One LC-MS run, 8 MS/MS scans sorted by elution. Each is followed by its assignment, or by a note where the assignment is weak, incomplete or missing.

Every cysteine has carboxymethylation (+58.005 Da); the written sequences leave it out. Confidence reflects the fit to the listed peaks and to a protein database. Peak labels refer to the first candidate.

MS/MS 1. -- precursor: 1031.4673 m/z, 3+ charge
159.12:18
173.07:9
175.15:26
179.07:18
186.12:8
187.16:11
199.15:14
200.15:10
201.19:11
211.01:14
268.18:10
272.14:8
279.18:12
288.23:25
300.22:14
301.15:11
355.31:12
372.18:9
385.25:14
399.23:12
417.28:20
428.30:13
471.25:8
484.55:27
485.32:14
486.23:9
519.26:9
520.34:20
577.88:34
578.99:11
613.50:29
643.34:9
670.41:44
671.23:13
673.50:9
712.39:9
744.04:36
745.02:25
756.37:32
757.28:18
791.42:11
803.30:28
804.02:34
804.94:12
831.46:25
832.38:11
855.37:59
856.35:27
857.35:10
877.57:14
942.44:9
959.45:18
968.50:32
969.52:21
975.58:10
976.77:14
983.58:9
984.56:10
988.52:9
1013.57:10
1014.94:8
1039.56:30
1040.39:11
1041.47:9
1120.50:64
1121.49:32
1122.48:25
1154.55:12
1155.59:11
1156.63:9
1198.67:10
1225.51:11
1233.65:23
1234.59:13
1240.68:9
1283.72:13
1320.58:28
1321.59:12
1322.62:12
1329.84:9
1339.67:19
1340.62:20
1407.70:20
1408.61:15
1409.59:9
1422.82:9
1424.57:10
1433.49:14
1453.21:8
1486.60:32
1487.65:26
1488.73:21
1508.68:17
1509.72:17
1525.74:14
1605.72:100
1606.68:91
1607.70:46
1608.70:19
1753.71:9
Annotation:
* 175.15 = y1
* 288.23 = y2
* 417.28 = y3
* 670.41 = y6
* 831.46 = y7
* 959.45 = y8
* 1120.50 = y9
* 1233.65 = y10
* 1320.58 = y11
* 1407.70 = y12
* 1508.68 = y13
* 1605.72 = y14
* 803.30 = y14++
* 643.34 = b6
* 756.37 = b7
* 855.37 = b8
* 428.30 = b8++
* 968.50 = b9
* 1039.56 = b10
* 520.34 = b10++
* 1154.55 = b11
* 577.88 = b11++
* 1339.67 = b13
* 1486.60 = b14
* 744.04 = b14++
* 942.44 = y8-NH3
* 399.23 = b4 or y3-H2O
* 613.50 = b12++ or y5
* 1225.51 = b12 or y22++
* 671.23 = y6 13C
* 757.28 = b7 13C
* 832.38 = y7 13C
* 856.35 = b8 13C
* 1040.39 = b10 13C
* 1121.49 = y9 13C
* 1234.59 = y10 13C
* 1340.62 = b13 13C
* 1408.61 = y12 13C
* 1487.65 = b14 13C
* 1509.72 = y13 13C
* 1606.68 = y14 13C
Hits: {"M[+15.9949]GHGDEIVLADANFPTSSICQCGPVEIR as its M+1 isotope": 0.95}
Mods: oxidation on M1

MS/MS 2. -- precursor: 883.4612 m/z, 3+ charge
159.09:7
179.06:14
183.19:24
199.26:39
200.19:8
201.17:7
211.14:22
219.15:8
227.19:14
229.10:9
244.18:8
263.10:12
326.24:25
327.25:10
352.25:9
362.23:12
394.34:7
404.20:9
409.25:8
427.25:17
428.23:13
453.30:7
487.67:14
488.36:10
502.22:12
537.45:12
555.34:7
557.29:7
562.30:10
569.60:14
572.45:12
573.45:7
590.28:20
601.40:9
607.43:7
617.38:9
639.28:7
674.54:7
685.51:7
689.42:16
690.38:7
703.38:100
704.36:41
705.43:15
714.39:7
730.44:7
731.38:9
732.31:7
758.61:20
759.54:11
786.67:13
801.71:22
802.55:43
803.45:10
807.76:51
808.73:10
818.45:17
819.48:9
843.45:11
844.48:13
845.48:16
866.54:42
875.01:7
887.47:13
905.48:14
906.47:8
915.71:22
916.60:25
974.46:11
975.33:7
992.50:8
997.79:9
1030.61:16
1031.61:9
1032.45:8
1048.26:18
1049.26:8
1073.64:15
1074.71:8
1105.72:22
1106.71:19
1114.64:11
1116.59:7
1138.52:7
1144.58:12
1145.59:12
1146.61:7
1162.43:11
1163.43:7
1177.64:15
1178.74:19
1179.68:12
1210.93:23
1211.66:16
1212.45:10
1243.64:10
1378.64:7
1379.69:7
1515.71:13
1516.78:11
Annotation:
* 404.20 = y3
* 703.38 = y6
* 352.25 = y6++
* 802.55 = y7
* 1030.61 = y9
* 1177.64 = y10
* 674.54 = y12++
* 1515.71 = y14
* 758.61 = y14++
* 997.79 = y18++
* 1048.26 = y19++
* 1105.72 = y20++
* 1162.43 = y21++
* 1210.93 = y22++
* 807.76 = y22+++
* 845.48 = y23+++
* 227.19 = b2
* 685.51 = y6-H2O
* 199.26 = a2
* 866.54 = y16++ or b16++
* 915.71 = y8 or b8
* 704.36 = y6 13C
* 803.45 = y7 13C
* 1031.61 = y9 13C
* 1516.78 = y14 13C
Hits: {"LLPLDTYVESPAAVM[+15.9949]DLVPSDKEK as its M+2 isotope": 0.99}
Mods: oxidation on M15

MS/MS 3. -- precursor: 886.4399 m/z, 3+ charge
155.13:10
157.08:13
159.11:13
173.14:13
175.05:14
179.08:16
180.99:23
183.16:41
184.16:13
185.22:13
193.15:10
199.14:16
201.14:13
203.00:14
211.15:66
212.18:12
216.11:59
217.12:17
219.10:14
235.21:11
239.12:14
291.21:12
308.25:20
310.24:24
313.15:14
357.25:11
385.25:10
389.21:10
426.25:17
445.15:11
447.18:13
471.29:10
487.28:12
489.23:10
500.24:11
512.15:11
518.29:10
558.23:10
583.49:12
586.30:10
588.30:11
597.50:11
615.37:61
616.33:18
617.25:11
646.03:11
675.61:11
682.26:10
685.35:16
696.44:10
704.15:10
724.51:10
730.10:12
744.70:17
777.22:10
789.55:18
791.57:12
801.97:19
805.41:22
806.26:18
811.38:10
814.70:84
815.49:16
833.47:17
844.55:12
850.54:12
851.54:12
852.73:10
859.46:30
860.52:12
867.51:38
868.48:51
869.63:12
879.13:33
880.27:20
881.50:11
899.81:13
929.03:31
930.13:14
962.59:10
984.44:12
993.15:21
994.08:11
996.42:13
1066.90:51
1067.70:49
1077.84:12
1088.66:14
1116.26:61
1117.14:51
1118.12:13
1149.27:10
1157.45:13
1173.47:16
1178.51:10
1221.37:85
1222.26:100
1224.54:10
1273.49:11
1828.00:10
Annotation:
* 308.25 = y2
* 211.15 = y3++
* 518.29 = y4
* 615.37 = y5
* 859.46 = y7
* 996.42 = y8
* 777.22 = y12++
* 805.41 = y13++
* 879.13 = y14++
* 993.15 = y16++
* 1066.90 = y17++
* 1116.26 = y18++
* 1221.37 = y20++
* 814.70 = y20+++
* 216.11 = b2
* 313.15 = b3
* 426.25 = b4
* 899.81 = b15++
* 291.21 = y2-NH3
* 500.24 = y4-H2O
* 199.14 = b2-NH3
* 616.33 = y5 13C
* 860.52 = y7 13C
Hits: {"SQPIVFEVFGHYQQHPFPPLCK as its M+1 isotope": 0.95}
Mods: only the fixed ones

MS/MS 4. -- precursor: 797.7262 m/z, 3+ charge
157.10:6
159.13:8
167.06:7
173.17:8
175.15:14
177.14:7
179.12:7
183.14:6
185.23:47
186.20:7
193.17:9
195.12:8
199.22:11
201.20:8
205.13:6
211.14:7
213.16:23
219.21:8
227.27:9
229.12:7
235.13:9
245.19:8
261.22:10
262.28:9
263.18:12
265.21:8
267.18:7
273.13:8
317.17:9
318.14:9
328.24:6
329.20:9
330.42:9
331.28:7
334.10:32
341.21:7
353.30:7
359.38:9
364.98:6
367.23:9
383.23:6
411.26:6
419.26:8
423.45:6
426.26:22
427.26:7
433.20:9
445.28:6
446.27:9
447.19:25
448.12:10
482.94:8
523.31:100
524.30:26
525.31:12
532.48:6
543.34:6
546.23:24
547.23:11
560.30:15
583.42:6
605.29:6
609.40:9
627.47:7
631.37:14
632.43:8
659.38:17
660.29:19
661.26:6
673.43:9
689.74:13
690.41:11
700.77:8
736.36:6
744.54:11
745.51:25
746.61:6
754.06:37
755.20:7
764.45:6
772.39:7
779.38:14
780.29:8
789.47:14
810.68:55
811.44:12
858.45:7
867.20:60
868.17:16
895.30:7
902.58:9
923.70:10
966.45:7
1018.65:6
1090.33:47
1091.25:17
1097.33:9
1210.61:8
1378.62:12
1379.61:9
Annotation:
* 175.15 = y1
* 329.20 = y3
* 426.26 = y4
* 523.31 = y5
* 660.29 = y6
* 789.47 = y7
* 902.58 = y8
* 609.40 = y11++
* 1378.62 = y12
* 689.74 = y12++
* 754.06 = y13++
* 810.68 = y14++
* 867.20 = y15++
* 923.70 = y16++
* 1090.33 = y18++
* 213.16 = b2
* 328.24 = b3
* 546.23 = b4
* 659.38 = b5
* 745.51 = b12++
* 157.10 = y1-H2O
* 195.12 = b2-H2O
* 736.36 = b12-H2O++
* 185.23 = a2
* 631.37 = a5
* 427.26 = y4 13C
* 524.30 = y5 13C
* 547.23 = b4 13C
* 661.26 = y6 13C
* 1379.61 = y12 13C
Hits: {"LVDW[+31.9898]IILQCAEDIEHPPPGR": 0.90}
Mods: dioxidation on W4 | Precursor mass error: -0.4 ppm

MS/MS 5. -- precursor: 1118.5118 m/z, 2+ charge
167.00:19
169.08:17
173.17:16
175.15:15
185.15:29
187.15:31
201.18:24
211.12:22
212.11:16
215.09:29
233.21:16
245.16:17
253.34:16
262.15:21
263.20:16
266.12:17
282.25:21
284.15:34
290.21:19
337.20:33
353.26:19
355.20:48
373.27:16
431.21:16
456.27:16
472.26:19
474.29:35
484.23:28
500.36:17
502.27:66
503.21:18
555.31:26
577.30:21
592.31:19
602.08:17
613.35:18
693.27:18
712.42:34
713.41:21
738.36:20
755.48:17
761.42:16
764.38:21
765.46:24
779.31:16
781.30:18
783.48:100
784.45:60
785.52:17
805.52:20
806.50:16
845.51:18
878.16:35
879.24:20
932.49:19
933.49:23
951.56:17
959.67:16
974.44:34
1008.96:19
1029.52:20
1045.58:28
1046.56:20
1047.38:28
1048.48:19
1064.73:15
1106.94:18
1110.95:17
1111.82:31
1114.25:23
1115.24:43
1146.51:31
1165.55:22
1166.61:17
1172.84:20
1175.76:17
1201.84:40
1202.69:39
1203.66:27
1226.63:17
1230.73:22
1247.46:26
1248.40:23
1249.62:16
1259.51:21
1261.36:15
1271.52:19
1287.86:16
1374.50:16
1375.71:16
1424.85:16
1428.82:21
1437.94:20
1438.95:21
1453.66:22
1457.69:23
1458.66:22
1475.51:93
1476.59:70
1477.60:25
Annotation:
* 290.21 = y3
* 577.30 = y6
* 761.42 = y8
* 1453.66 = y14
* 169.08 = b2
* 355.20 = b4
* 502.27 = b5
* 712.42 = b7
* 783.48 = b8
* 1259.51 = b12
* 1374.50 = b13
* 1475.51 = b14
* 472.26 = y5-H2O
* 337.20 = b4-H2O
* 484.23 = b5-H2O
* 765.46 = b8-H2O
* 1457.69 = b14-H2O
* 474.29 = a5
* 755.48 = a8
* 503.21 = b5 13C
* 784.45 = b8 13C
* 1458.66 = b14-H2O 13C
* 1476.59 = b14 13C
Hits: {"APSVFPLAPCCGDTPSSTVTLG": 0.99}
Mods: only the fixed ones | Precursor mass error: +0.7 ppm

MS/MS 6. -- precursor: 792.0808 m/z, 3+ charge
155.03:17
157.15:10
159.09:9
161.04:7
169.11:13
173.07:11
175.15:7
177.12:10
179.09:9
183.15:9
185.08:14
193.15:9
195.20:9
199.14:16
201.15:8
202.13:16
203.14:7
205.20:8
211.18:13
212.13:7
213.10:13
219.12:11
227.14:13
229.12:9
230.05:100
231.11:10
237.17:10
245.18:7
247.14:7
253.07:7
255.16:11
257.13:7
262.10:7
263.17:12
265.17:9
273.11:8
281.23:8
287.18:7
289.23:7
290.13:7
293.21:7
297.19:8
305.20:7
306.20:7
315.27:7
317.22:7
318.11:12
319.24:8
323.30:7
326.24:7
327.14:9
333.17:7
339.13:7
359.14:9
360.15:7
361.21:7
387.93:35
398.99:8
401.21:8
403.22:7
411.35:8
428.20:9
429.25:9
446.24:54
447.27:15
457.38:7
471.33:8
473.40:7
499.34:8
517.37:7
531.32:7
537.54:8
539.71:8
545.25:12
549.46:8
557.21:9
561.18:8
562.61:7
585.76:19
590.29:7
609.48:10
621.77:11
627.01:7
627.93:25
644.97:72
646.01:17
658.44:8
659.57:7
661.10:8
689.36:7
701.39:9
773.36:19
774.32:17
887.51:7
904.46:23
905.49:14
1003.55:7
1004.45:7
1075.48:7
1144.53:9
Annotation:
* 262.10 = y2
* 446.24 = y4
* 545.25 = y5
* 273.11 = y5++
* 658.44 = y6
* 773.36 = y7
* 904.46 = y8
* 1003.55 = y9
* 621.77 = y12++
* 227.14 = b2
* 428.20 = y4-H2O
* 306.20 = b3-H2O
* 199.14 = a2
* 447.27 = y4 13C
* 905.49 = y8 13C
Hits: {"LLPLDTYVESPAAVMDLVPSDK as its M+1 isotope": 0.90}
Mods: none

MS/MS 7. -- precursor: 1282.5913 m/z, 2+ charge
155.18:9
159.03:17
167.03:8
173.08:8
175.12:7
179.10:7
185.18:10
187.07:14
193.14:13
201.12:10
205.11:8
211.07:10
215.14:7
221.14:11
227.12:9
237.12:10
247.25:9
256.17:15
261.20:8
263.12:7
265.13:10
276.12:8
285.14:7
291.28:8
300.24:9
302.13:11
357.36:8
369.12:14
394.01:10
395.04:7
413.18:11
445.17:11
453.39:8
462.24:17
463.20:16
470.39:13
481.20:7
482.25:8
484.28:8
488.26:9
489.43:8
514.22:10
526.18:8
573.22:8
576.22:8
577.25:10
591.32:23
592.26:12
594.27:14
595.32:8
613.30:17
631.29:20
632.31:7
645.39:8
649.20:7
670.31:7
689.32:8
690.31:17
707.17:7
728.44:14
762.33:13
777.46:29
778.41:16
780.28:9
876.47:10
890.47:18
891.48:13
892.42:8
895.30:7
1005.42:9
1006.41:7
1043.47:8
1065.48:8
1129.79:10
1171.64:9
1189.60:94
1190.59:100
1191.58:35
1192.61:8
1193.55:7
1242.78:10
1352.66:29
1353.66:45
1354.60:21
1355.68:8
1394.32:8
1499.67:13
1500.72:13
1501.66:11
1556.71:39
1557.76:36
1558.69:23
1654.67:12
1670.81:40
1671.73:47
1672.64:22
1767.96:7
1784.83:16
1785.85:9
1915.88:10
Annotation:
* 276.12 = y2
* 462.24 = y3
* 591.32 = y4
* 690.31 = y5
* 777.46 = y6
* 890.47 = y7
* 1005.42 = y8
* 1189.60 = y10
* 1352.66 = y11
* 1499.67 = y12
* 1556.71 = y13
* 1671.73 = y14
* 1784.83 = y15
* 1915.88 = y16
* 187.07 = b2
* 488.26 = b5
* 649.20 = b6
* 780.28 = b7
* 1065.48 = b10
* 445.17 = y3-NH3
* 573.22 = y4-H2O
* 1171.64 = y10-H2O
* 1767.96 = y15-NH3
* 256.17 = b3-H2O
* 369.12 = b4-H2O
* 470.39 = b5-H2O
* 631.29 = b6-H2O
* 762.33 = b7-H2O
* 778.41 = y6 13C
* 891.48 = y7 13C
* 1500.72 = y12 13C
* 1557.76 = y13 13C
* 1672.64 = y14 13C
* 1785.85 = y15 13C
Hits: {"SVSLTCMIN[+0.9840]GFYPSDISVEWEK": 0.80, "SVSLTCMINGFYPSDISVEWEK as its M+1 isotope": 0.10}

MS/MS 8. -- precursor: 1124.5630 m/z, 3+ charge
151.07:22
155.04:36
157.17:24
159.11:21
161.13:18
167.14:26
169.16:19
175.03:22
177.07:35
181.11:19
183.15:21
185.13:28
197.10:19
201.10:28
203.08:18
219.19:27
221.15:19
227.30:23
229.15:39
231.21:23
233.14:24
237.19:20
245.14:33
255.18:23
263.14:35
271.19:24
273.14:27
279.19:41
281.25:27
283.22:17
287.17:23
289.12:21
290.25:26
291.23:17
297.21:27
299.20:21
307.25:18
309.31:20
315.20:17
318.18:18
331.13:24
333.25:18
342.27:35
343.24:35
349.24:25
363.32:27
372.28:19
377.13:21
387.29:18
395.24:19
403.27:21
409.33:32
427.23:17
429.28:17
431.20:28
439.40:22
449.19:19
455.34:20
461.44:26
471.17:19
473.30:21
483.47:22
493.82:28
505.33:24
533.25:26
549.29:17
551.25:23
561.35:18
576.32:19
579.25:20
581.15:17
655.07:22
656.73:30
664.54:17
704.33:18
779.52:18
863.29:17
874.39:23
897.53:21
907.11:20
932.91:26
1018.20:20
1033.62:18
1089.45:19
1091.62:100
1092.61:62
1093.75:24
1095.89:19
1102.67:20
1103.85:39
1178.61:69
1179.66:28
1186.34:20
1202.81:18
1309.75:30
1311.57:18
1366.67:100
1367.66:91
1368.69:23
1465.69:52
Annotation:
* 349.24 = y3
* 533.25 = y5
* 1091.62 = y11
* 1178.61 = y12
* 1309.75 = y13
* 1366.67 = y14
* 1465.69 = y15
* 932.91 = y19++
* 229.15 = b2
* 342.27 = b3
* 505.33 = b4
* 576.32 = b5
* 704.33 = b6
* 874.39 = b8
* 157.17 = y1-H2O
* 245.14 = y2-NH3
* 201.10 = a2
* 175.03 = y1 or y3++
* 1092.61 = y11 13C
* 1179.66 = y12 13C
* 1367.66 = y14 13C
Hits: {"DLLYAQGLGDITDMTNALVGMSPSSSLSALSSR as its M+1 isotope": 0.85, "other": 0.15}
Mods: none

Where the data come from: For digestion, trypsin was used. Which instrument and fragmentation? Orbitrap Fusion Lumos and HCD. Fragment m/z values are accurate only to about 0.5.